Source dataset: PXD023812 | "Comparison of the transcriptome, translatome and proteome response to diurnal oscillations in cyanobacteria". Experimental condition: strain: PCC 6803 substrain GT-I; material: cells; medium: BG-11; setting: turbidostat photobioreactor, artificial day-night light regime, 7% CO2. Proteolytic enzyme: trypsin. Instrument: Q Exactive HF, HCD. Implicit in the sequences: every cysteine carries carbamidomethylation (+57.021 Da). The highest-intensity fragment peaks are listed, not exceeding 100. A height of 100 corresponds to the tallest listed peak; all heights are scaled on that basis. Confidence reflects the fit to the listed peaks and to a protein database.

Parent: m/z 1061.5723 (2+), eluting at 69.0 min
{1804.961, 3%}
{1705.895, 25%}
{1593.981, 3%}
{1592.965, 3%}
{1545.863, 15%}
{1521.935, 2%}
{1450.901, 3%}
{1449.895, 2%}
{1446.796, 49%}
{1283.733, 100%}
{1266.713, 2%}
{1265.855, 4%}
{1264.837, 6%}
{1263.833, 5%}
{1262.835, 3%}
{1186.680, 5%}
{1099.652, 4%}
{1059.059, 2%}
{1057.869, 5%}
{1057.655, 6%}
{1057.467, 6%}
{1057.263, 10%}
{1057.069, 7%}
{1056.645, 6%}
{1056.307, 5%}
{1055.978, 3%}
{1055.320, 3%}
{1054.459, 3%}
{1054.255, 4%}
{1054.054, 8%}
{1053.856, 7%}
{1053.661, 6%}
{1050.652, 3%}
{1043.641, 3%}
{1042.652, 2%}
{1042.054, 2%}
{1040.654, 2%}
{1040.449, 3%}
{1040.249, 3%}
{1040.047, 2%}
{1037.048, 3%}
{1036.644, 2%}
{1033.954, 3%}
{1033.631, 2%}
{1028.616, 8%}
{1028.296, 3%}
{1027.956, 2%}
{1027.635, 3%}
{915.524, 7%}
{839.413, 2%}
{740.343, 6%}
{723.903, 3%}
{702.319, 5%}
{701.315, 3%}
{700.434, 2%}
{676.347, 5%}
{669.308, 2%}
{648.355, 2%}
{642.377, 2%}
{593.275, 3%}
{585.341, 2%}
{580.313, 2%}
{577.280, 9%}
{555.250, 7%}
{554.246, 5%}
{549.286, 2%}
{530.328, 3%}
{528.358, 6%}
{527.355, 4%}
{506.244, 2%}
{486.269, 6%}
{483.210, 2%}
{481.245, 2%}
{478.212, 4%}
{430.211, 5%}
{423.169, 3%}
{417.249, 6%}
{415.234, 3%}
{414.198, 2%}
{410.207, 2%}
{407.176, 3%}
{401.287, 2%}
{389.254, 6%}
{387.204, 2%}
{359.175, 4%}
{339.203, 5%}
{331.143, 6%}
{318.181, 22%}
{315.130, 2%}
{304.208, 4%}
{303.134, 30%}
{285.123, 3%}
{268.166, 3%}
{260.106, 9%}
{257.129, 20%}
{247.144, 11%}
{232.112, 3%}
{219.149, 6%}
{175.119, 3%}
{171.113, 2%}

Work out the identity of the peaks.
175.12 (y1+), 401.29 (y3+), 530.33 (y4+), 700.43 (y6+), 915.52 (y8+), 1028.62 (y9+), 1099.65 (y10+), 1186.68 (y11+), 1283.73 (y12+), 1446.80 (y13+), 723.90 (y13++), 1545.86 (y14+), 1705.90 (y15+), 1804.96 (y16+), 247.14 (b2+), 318.18 (b3+), 417.25 (b4+), 577.28 (b5+), 676.35 (b6+), 839.41 (b7+), 1266.71 (y12-NH3+), 219.15 (a2+), 389.25 (a4+), 549.29 (a5+), 648.36 (a6+), 171.11 (internal VA), 232.11 (internal VC-CO), 260.11 (internal VC), 331.14 (internal AVC), 359.18 (internal VCV), 423.17 (internal CVY), 430.21 (internal VAVC)

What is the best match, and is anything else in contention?
FVAVCVYPSALSQAVELLR 99%

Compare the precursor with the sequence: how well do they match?
Compared with the calculated m/z (1061.5719), the error amounts to +0.4 ppm.